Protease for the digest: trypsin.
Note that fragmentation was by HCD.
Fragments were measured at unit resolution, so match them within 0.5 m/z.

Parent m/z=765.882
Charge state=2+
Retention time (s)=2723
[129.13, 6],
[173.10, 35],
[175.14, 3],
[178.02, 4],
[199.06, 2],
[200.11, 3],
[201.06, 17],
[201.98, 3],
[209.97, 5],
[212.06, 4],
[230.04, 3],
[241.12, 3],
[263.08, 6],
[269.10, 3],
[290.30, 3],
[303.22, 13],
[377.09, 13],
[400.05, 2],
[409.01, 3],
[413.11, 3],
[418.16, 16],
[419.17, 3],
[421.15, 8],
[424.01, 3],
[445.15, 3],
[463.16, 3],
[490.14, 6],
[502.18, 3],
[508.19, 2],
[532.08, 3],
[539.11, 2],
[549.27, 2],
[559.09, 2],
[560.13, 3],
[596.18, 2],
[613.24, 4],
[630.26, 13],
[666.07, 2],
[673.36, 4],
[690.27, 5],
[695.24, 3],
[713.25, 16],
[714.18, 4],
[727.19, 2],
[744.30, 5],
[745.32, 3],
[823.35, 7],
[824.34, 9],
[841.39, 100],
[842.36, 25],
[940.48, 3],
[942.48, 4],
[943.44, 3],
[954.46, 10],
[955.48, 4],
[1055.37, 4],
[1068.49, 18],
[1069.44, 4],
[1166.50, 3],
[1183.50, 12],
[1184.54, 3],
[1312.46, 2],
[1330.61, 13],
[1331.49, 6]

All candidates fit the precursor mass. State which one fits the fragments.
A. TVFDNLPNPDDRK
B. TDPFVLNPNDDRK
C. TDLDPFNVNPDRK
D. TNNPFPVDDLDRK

Select A (TVFDNLPNPDDRK). Matched b and y ions: 14 for A, 5 for B, 4 for C and 2 for D.

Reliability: 99%
Assignments: y7 at 841.39, a2 at 173.10, y7 iso1 at 842.36, y9 at 1068.49, b2 at 201.06, y3 at 418.16, y2 at 303.22, y5 at 630.26, y11 at 1330.61, y10 at 1183.50, y8 at 954.46, y7-NH3 at 824.34, y7²⁺ at 421.15, y7-H2O at 823.35, y11 iso1 at 1331.49, y1-H2O at 129.13, y6 at 744.30, b6 at 690.27, y9 iso1 at 1069.44, y5-NH3 at 613.24, b6-NH3 at 673.36, y8 iso1 at 955.48, y10 iso1 at 1184.54, b5-NH3 at 560.13, y3 iso1 at 419.17, b4 at 463.16, y6 iso1 at 745.32, b4-H2O at 445.15, y10-NH3 at 1166.50, a5 at 549.27, y6-NH3 at 727.19